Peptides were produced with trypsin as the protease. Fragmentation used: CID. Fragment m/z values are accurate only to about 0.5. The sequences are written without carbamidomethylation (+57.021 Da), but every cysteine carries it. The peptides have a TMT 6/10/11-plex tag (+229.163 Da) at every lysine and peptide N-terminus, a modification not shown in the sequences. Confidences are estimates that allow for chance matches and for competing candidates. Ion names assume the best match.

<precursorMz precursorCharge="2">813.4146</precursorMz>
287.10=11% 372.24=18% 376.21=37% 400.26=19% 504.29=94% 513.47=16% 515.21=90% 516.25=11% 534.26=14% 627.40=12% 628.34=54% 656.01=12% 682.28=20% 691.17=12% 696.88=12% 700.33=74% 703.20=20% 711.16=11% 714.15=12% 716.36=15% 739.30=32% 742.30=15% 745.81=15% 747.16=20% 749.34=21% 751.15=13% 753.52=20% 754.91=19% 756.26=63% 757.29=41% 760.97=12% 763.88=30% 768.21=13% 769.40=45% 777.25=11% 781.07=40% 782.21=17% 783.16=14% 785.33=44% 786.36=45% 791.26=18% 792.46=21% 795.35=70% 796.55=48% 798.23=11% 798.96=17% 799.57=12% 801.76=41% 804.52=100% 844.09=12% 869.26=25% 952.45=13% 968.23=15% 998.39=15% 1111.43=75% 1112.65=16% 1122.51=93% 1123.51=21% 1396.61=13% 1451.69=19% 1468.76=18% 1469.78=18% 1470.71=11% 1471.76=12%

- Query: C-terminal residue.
  Arginine, symbol R.

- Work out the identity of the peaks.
  504.29,y4
869.26,y7
998.39,y8
1111.43,y9
287.10,b1
400.26,b2
515.21,b3
628.34,b4
1122.51,b8
1451.69,b11
739.30,b5-H2O
372.24,a2
804.52,parent-H2O²⁺
516.25,b3 iso1
1123.51,b8 iso1

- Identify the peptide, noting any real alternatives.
  GLDIESYDSLER 0.99

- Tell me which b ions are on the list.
  b1, b2, b3, b4, b8 and b11.